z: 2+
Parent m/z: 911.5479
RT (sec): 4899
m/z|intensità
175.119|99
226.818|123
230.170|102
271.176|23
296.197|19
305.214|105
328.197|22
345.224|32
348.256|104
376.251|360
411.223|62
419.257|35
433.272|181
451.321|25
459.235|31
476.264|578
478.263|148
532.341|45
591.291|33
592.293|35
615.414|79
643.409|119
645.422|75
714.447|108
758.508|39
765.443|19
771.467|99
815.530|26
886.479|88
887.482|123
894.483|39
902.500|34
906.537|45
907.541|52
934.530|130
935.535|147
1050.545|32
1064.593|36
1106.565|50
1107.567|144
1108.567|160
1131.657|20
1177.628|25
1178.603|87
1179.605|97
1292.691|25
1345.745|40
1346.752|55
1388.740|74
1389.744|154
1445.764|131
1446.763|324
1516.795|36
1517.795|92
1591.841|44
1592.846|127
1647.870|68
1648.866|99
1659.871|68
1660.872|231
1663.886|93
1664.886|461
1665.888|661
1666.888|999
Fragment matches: 451.321 (y1 +K[TMTpro]), 765.443 (y4 +NAE), 894.483 (y5 +E), 1064.593 (y7 +GI), 419.257 (b1 +[TMTpro]-N), 532.341 (b2 +L), 645.422 (b3 +L), 758.508 (b4 +L), 815.530 (b5 +G), 305.214 (intact tag)
Call: [TMTpro]-NLLLGIENAEK[TMTpro]
Match confidence: 90%
PTMs: a TMTpro tag on the N-terminus and a TMTpro tag on K11 | Calculated mass: 1821.0857 Da | Bond coverage: 8 of 10 | Protein: Adventurous gliding motility protein U (Bd2374, Q6MKL4) | Residues: 433-443 | Protein's organism: Bdellovibrio bacteriovorus | Neutral mass: 1821.081 Da | Residues whose order the peaks leave open: N8-E10
Looks chimeric with: [TMTpro]-AGPLAGYPVVDMGIR (2+), giving 175.119 (y1), 345.224 (y3), 433.272 (b2), 476.264 (y4), 591.291 (y5), 643.409 (b4), 714.447 (b5), 771.467 (b6), 886.479 (y8), 934.530 (b7), 1106.565 (y10)

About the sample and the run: Sample organism: Bdellovibrio bacteriovorus HD100. Experimental condition: strain: HD100 and K-12 MG1655; material: cell pellet; genotype: wild type; medium: Ca/HEPES buffer. Protein cleavage by trypsin. Analysis was carried out on Orbitrap Fusion Lumos.